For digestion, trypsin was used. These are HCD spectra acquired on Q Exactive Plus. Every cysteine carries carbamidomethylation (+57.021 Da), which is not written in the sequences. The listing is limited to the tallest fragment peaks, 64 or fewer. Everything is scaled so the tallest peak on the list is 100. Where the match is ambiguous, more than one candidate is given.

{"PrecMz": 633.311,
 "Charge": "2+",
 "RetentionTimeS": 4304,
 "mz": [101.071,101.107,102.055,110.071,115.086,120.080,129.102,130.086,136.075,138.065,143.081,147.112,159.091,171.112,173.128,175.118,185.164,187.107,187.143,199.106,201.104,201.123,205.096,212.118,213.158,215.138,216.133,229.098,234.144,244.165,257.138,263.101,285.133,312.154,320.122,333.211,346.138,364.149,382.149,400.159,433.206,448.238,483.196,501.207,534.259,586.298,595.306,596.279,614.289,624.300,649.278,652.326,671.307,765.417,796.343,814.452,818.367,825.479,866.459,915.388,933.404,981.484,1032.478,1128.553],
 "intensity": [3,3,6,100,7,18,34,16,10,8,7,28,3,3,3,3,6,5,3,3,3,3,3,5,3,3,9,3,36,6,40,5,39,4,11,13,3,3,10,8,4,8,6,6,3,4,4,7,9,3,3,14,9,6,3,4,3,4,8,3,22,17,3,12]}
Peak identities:
- 147.112: y_1
- 234.144: y_2
- 333.211: y_3
- 448.238: y_4
- 595.306: y_5
- 652.326: y_6
- 765.417: y_7
- 866.459: y_8
- 981.484: y_9
- 1128.553: y_10
- 285.133: b_2
- 400.159: b_3
- 501.207: b_4
- 614.289: b_5
- 671.307: b_6
- 933.404: b_8
- 1032.478: b_9
- 129.102: y_1-H2O
- 130.086: y_1-NH3
- 216.133: y_2-H2O
- 382.149: b_3-H2O
- 483.196: b_4-H2O
- 596.279: b_5-H2O
- 915.388: b_8-H2O
- 257.138: a_2
- 586.298: a_5
- 624.300: precursor-H2O(2+)
- 171.112: int(IG)
- 187.107: int(VS)
- 187.143: int(TI-CO)
- 205.096: int(GF)
- 215.138: int(TI)
- 263.101: int(FD)
- 320.122: int(GFD)
- 346.138: int(FDT-H2O)
- 364.149: int(FDT)
- 433.206: int(IGFD)
- 101.107: imm K
- 110.071: imm H
- 120.080: imm F
Putative IDs:
1. HFDTIGFDVSK (prob. 99%)
PTMs: none
Elemental formula: C58H84N14O18
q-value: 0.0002